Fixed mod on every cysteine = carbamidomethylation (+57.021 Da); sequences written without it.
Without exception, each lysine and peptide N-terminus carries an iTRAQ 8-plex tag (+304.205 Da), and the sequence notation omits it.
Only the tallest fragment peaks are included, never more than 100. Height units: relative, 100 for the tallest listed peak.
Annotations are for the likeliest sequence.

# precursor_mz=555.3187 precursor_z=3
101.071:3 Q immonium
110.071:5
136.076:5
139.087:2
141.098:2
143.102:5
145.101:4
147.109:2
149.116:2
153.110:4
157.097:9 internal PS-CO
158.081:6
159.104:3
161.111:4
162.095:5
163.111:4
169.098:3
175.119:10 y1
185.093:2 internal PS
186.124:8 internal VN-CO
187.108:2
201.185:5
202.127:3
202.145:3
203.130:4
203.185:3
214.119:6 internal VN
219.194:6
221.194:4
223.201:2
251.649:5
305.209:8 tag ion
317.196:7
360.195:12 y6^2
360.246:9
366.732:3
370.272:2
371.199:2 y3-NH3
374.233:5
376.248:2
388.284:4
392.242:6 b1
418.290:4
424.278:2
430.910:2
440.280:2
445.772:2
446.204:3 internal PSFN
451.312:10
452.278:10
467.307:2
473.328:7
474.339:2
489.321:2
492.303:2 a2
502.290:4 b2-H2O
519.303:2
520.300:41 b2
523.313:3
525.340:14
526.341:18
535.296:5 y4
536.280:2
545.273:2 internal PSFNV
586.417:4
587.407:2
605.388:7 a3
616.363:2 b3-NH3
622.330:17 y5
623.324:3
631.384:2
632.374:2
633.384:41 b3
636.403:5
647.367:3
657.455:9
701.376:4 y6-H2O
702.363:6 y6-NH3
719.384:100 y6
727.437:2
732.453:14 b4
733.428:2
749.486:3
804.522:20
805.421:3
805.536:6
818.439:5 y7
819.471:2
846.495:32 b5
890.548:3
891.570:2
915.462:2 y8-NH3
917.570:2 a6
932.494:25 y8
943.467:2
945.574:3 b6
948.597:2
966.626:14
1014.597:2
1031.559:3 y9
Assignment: SQLVNVPSFNVR (confidence 0.99)
PTMs: only the fixed ones
Molecular formula: C67[13C]7H122N21[15N]O21
Theoretical neutral mass: 1662.9360 Da
Mass error: -1.0 ppm
Share of listed intensity explained: 56%
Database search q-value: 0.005
Organism: Phaeodactylum tricornutum
Measured neutral mass: 1662.934 Da

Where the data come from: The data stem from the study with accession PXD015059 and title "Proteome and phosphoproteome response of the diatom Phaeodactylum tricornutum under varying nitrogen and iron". The sample was prepared from Phaeodactylum tricornutum. The proteins were cleaved with trypsin. The measurements were made on LTQ Orbitrap Velos.